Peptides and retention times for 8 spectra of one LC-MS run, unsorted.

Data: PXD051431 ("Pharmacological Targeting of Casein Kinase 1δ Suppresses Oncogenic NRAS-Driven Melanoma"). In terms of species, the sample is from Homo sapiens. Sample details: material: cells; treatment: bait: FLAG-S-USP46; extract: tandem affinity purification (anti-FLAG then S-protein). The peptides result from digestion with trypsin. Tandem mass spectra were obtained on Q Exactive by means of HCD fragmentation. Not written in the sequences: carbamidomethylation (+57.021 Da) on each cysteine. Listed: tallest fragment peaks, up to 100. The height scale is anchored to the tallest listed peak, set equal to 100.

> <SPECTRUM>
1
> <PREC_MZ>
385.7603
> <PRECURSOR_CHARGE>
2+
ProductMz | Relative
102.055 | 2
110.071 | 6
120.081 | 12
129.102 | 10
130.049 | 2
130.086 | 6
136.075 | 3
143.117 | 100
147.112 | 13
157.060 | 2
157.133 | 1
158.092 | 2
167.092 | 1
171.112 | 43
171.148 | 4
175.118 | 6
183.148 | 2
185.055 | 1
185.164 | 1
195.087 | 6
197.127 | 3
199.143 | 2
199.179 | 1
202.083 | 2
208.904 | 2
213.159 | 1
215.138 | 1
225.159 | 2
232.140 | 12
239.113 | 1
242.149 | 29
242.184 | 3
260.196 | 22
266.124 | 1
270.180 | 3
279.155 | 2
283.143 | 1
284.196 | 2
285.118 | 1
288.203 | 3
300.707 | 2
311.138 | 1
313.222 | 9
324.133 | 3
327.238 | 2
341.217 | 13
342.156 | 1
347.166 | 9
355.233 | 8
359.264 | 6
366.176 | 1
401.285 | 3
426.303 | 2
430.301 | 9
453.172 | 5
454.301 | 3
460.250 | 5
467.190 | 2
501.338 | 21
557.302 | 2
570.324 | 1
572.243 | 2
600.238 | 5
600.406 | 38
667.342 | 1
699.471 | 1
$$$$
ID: AVVAAVLK - confident, 99%
Interpreted peaks:
y1-H2O	129.102
y1-NH3	130.086
a2	143.117
y1	147.112
b2	171.112
internal VV-CO	171.148
internal VL-CO	185.164
internal VV	199.143
internal VL	213.159
internal VAA	242.149
a3	242.184
y2	260.196
b3	270.180
internal AVL	284.196
y6^2+	300.707
a4	313.222
b4	341.217
internal AAVL	355.233
y3	359.264
y4	430.301
y5	501.338
y6	600.406
y7	699.471
tR = 40.8 min

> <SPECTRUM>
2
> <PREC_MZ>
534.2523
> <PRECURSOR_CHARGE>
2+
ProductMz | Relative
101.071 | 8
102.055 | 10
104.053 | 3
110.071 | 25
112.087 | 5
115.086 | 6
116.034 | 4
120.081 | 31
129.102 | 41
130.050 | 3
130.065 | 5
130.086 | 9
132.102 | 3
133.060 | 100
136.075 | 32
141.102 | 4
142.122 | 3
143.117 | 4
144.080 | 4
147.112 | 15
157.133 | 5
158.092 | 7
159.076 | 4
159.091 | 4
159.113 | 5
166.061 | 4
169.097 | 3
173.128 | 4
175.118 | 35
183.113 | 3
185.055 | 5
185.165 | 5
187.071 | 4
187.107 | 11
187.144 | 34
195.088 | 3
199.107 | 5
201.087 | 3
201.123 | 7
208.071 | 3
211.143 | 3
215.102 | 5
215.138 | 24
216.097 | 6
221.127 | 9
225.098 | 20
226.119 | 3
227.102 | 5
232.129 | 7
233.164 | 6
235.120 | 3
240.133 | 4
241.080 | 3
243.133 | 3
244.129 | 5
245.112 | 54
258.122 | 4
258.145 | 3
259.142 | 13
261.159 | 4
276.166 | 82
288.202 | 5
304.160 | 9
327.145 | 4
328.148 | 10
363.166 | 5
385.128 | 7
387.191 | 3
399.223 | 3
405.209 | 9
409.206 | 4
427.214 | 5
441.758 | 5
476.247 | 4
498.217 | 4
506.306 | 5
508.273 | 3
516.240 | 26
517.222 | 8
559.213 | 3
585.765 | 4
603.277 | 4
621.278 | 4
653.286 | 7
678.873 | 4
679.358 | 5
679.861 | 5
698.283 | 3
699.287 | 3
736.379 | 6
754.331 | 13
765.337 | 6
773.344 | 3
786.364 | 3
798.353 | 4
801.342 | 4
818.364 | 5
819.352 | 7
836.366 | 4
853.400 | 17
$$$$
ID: LFNTSSDAVN - confident, 99%
Interpreted peaks:
y1-NH3	116.034
imm F	120.081
y1	133.060
y2-NH3	215.102
y2	232.129
a2	233.164
b2	261.159
b4	476.247
b7	765.337
b8-H2O	818.364
b8-NH3	819.352
b8	836.366
tR = 48.7 min

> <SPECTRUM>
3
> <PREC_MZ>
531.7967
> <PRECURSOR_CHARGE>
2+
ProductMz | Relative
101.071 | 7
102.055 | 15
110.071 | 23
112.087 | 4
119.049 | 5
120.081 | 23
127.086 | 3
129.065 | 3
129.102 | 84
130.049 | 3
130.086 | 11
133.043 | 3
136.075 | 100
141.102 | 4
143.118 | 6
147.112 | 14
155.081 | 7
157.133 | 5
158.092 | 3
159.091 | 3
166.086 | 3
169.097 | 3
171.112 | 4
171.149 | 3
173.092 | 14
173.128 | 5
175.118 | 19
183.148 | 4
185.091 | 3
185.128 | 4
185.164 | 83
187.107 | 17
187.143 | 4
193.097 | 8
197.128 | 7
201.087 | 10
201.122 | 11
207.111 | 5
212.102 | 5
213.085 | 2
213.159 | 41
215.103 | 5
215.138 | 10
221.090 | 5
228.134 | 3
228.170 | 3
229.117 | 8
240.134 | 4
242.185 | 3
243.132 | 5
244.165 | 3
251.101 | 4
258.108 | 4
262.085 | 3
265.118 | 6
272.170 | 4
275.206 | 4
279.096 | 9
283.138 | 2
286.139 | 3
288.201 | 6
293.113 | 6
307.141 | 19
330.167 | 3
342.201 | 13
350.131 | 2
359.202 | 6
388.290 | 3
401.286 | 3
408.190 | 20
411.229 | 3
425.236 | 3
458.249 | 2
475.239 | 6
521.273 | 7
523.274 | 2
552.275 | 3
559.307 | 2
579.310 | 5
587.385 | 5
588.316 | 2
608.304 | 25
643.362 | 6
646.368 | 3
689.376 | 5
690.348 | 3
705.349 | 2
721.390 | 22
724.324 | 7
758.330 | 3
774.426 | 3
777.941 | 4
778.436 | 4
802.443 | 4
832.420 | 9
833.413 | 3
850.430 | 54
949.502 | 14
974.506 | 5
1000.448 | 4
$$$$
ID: IVEISLTCK - confident, 99%
Interpreted peaks:
imm E	102.055
y1-H2O	129.102
y1-NH3	130.086
imm C(cam)	133.043
y1	147.112
a2	185.164
b2	213.159
y2	307.141
internal EIS	330.167
b3	342.201
y3	408.190
y4	521.273
y5	608.304
y6	721.390
y7-H2O	832.420
y7	850.430
y8	949.502
tR = 51.8 min

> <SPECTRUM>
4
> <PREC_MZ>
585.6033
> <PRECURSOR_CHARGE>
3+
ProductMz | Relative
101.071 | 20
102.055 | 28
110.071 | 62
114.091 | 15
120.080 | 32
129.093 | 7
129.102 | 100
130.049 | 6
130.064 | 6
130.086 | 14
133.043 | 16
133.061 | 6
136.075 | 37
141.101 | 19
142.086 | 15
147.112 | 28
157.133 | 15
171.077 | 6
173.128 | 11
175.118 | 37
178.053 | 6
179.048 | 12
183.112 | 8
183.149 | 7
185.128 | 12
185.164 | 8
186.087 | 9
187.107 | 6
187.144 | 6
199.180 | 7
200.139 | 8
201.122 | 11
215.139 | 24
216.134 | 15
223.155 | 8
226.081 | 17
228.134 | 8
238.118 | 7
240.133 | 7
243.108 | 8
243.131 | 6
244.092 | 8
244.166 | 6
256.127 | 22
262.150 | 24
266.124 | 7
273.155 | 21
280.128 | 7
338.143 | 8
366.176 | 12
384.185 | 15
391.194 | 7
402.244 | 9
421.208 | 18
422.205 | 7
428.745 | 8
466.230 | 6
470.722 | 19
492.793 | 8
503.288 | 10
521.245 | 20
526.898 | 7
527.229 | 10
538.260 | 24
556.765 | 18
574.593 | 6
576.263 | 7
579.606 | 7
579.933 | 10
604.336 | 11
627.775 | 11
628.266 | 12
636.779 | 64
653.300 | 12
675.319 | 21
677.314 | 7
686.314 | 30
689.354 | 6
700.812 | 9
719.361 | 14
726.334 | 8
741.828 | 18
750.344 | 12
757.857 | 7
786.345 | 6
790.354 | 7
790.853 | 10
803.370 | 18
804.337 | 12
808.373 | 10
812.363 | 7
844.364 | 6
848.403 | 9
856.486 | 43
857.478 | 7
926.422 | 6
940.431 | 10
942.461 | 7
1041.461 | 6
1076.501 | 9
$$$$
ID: (fo)-LNQVCATHQHFESR - probable, 85%; alternatively none of these - unlikely, 15%
Interpreted peaks:
imm Q	101.071
imm E	102.055
imm H	110.071
a1	114.091
imm F	120.080
imm C(cam)	133.043
b1	142.086
y1	175.118
a2	228.134
b2-H2O	238.118
internal NQ	243.108
b2	256.127
y2	262.150
internal HQ	266.124
b3-H2O	366.176
b3	384.185
y3	391.194
b4-NH3	466.230
y7^2+	470.722
y8^2+	521.245
y4	538.260
y9^2+	556.765
precursor-H2O^3+	579.606
precursor-NH3^3+	579.933
y10-H2O^2+	627.775
y10-NH3^2+	628.266
y10^2+	636.779
y5	675.319
y11-H2O^2+	677.314
y11^2+	686.314
y12-NH3^2+	741.828
y12^2+	750.344
y6-NH3	786.345
b13^2+	790.853
y6	803.370
y7	940.431
tR = 45.4 min

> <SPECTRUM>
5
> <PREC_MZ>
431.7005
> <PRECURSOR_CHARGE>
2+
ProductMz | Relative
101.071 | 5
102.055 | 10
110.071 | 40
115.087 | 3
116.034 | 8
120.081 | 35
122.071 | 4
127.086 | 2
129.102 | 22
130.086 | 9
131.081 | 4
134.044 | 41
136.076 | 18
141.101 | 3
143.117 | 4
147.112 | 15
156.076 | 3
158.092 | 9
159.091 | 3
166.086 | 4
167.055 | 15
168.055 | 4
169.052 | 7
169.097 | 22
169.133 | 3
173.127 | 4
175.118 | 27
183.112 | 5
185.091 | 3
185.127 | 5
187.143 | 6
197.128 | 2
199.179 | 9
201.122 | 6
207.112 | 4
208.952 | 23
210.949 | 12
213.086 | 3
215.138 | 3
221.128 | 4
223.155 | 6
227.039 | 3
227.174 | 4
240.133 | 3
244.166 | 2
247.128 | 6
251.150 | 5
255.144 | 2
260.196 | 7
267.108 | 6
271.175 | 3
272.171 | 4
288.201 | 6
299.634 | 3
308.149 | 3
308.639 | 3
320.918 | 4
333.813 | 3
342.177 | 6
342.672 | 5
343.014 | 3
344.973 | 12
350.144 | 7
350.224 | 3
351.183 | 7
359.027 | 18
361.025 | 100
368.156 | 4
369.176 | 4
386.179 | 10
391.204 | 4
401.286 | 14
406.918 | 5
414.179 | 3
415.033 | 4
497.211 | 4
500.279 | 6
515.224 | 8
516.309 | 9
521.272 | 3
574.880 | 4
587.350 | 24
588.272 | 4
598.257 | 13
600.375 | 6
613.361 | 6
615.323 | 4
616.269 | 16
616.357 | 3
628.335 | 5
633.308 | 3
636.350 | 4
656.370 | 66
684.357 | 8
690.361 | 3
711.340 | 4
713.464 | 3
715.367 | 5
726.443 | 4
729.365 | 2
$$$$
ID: TFHETLD - probable, 85%; alternatively none of these - unlikely, 15%
Interpreted peaks:
imm E	102.055
imm H	110.071
y1-H2O	116.034
imm F	120.081
y1	134.044
a2	221.128
y2	247.128
b5-H2O^2+	299.634
b5^2+	308.639
internal HET-H2O	350.144
internal HET	368.156
b3	386.179
internal FHE	414.179
b4-H2O	497.211
b4	515.224
a5	588.272
b5-H2O	598.257
b5	616.269
b6-H2O	711.340
tR = 37.8 min

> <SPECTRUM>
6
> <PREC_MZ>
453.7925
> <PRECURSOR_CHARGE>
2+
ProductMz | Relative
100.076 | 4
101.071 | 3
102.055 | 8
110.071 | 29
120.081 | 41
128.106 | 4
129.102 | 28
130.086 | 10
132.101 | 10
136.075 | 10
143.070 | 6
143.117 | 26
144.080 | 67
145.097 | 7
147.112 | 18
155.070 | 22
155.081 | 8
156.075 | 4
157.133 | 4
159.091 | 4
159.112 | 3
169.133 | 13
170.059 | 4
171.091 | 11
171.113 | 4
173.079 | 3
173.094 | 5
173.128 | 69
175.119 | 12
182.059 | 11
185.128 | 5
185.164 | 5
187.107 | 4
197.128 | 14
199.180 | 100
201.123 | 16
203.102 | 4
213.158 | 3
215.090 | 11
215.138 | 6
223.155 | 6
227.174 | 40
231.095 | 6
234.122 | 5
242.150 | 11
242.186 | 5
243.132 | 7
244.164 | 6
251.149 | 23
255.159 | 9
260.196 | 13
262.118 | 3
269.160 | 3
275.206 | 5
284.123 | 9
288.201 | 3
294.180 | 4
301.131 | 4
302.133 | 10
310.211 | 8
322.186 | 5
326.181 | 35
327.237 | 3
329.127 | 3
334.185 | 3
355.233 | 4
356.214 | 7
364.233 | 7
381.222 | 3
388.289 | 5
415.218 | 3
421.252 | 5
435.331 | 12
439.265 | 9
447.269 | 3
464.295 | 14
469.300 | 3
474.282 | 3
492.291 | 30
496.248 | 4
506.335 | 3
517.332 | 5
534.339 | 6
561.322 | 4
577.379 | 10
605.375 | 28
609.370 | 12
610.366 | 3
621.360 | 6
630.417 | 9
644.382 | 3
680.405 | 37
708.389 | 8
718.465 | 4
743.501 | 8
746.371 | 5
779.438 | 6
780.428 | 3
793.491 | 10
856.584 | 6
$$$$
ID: ILAGILHLG - confident, 99%
Interpreted peaks:
imm H	110.071
y2-H2O	171.113
a2	199.180
b2	227.174
internal LAG	242.150
y3	326.181
a4	327.237
b4	355.233
internal ILH	364.233
y4-H2O	421.252
y4	439.265
y6	609.370
y7	680.405
b7	718.465
y8	793.491
tR = 72.8 min

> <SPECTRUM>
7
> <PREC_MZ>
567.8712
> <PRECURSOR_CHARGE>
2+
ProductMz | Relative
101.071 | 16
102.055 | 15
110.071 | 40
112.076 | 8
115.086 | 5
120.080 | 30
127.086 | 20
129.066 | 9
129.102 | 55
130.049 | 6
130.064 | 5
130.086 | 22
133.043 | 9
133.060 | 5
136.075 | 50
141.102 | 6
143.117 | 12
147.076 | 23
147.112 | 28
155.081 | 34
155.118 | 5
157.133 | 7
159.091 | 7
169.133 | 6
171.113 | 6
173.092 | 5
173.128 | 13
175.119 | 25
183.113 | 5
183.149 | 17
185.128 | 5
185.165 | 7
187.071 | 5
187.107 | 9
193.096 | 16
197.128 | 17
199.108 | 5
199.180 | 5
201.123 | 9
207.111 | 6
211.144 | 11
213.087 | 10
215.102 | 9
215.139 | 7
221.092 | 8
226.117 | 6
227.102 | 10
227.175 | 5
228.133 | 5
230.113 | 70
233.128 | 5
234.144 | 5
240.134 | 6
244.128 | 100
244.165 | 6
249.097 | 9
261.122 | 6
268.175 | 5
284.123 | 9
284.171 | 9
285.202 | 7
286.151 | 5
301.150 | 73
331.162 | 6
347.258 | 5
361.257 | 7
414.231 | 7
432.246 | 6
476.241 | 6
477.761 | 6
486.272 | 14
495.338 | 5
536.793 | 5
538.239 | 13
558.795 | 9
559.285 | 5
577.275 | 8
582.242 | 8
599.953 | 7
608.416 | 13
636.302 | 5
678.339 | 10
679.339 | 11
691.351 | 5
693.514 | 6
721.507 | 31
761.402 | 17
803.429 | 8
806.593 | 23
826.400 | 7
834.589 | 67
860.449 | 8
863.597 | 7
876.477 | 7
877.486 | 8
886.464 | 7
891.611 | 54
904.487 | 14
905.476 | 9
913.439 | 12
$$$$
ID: KRPIILIGPQ - confident, 99%
Interpreted peaks:
imm Q	101.071
y1-H2O	129.066
y1-NH3	130.049
y1	147.076
y2-H2O	226.117
y2-NH3	227.102
y2	244.128
b2-NH3	268.175
y3-NH3	284.123
b2	285.202
y3	301.150
b6^2+	361.257
y4	414.231
b4	495.338
b5	608.416
a6	693.514
b6	721.507
a7	806.593
b7	834.589
b8	891.611
tR = 48.8 min

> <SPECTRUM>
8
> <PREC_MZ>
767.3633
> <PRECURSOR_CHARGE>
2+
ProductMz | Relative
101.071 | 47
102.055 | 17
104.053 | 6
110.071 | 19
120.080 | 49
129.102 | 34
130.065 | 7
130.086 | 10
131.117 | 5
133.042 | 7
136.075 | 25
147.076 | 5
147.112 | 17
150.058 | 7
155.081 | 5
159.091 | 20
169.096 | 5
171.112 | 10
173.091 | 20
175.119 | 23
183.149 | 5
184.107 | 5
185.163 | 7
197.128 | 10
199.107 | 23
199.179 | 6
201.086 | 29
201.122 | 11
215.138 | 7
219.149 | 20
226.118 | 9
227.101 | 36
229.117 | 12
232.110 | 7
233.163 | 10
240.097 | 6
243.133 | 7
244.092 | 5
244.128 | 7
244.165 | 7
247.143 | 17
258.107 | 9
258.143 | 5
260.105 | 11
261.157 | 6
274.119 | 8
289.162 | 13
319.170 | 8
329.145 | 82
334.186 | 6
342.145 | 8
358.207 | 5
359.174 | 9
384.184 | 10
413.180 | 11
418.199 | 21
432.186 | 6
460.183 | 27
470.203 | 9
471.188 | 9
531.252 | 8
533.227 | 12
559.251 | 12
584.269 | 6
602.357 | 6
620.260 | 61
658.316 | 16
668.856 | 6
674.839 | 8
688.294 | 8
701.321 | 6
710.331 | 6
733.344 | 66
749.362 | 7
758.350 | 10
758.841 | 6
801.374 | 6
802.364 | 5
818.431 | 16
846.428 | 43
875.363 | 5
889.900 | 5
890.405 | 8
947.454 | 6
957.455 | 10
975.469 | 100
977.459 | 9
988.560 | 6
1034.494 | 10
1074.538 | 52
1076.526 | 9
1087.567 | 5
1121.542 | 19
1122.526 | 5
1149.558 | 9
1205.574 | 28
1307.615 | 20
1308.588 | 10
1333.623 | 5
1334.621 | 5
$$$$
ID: AQ(deam)QMVEILSDENR - confident, 98%
Interpreted peaks:
imm Q	101.071
imm E	102.055
imm M	104.053
a2	173.091
y1	175.119
b2	201.086
internal LS	201.122
internal EI-CO	215.138
internal VE	229.117
internal QM-CO	232.110
internal EI	243.133
internal EN	244.092
internal Q(deam)Q	258.107
internal QM	260.105
y2	289.162
b3	329.145
internal QMV	359.174
y3	418.199
a4	432.186
b4	460.183
y4	533.227
b5	559.251
y5	620.260
y11-H2O^2+	658.316
b6	688.294
y6	733.344
precursor-H2O^2+	758.350
precursor-NH3^2+	758.841
b7	801.374
y7	846.428
y8-H2O	957.455
y8	975.469
y9	1074.538
y10	1205.574
y11	1333.623
y11 13C	1334.621
tR = 60.2 min